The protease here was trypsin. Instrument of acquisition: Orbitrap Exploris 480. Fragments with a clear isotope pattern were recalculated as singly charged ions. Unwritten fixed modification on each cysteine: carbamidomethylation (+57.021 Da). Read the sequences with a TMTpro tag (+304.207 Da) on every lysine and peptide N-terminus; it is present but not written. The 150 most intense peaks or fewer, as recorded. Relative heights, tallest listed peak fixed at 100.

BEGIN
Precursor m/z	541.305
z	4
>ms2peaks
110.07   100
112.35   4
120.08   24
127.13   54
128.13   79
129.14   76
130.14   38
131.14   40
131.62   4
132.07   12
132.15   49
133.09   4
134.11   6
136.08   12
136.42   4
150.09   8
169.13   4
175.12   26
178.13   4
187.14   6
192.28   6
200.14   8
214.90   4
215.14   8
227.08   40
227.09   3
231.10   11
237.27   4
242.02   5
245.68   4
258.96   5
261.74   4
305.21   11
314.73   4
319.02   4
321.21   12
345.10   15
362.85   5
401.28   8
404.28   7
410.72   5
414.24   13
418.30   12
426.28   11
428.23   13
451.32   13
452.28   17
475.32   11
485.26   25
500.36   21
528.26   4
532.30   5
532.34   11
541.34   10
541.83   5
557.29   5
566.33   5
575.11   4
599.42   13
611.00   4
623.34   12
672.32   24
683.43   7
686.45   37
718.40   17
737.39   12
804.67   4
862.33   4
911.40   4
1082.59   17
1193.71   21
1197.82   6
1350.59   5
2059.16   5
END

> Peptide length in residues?
Residue count: 17.

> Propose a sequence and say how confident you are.
1. IGGEGHNLQEHSVVLIR: 0.99

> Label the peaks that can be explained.
immonium H at 110.07; tag reporter at 127.13; tag reporter at 128.13; tag reporter at 129.14; tag reporter at 130.14; tag reporter at 131.14; tag reporter at 132.15; y1 at 175.12; intact tag at 305.21; y3 at 401.28; b1 at 418.30; b6++ at 428.23; b2 at 475.32; b7++ at 485.26; y4 at 500.36; y9-NH3++ at 532.30; b3 at 532.34; y5 at 599.42; y6 at 686.45; b5 at 718.40; b8 at 1082.59; y10 at 1193.71

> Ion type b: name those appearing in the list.
b1, b2, b3, b5, b6, b7 and b8.

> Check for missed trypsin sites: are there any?
Missed cleavages: none.

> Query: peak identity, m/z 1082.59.
For m/z 1082.59, the assignment is b8: the first 8 residues (IGGEGHNL), charge 1+.